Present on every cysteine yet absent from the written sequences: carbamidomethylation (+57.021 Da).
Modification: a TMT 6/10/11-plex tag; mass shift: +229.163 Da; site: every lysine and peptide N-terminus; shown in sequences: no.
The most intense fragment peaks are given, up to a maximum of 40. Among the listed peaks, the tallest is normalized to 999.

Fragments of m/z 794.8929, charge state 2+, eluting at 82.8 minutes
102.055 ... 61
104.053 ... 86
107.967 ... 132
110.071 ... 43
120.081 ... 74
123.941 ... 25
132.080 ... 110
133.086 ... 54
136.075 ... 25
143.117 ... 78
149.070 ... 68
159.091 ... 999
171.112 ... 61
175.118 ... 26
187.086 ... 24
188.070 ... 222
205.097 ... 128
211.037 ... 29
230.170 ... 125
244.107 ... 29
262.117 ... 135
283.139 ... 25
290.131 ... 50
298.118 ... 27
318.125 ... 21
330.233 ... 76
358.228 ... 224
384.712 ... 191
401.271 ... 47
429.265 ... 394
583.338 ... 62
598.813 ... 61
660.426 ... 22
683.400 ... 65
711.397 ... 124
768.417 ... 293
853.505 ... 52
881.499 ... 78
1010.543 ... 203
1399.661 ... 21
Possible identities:
#1 QAPGQGLEWMGW (prob. 99%)
Modified residues: only the fixed ones; Explained intensity: 75%; Cleavage: one end was not made by the enzyme
Peak assignments: [(205.097, "y1"), (262.117, "y2"), (358.228, "b1"), (429.265, "b2"), (583.338, "b4"), (711.397, "b5"), (768.417, "b6"), (881.499, "b7"), (1010.543, "b8"), (187.086, "y1-H2O"), (244.107, "y2-H2O"), (330.233, "a1"), (401.271, "a2"), (683.400, "a5"), (853.505, "a7"), (143.117, "internal GL-CO"), (171.112, "internal GL"), (283.139, "internal PGQ"), (290.131, "internal WM-CO"), (318.125, "internal WM"), (102.055, "immonium E"), (104.053, "immonium M"), (159.091, "immonium W"), (230.170, "whole tag")]

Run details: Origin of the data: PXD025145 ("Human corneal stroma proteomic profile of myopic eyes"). The specimen is from Homo sapiens. The sample: run type: fraction series; material: corneal stroma tissue (surgical lenticule); clinical group: myopia; tmt channels: low myopia (3 pools) and high myopia (3 pools); fraction: fraction 11. The protease used was trypsin. Data were collected with HCD fragmentation on Q Exactive.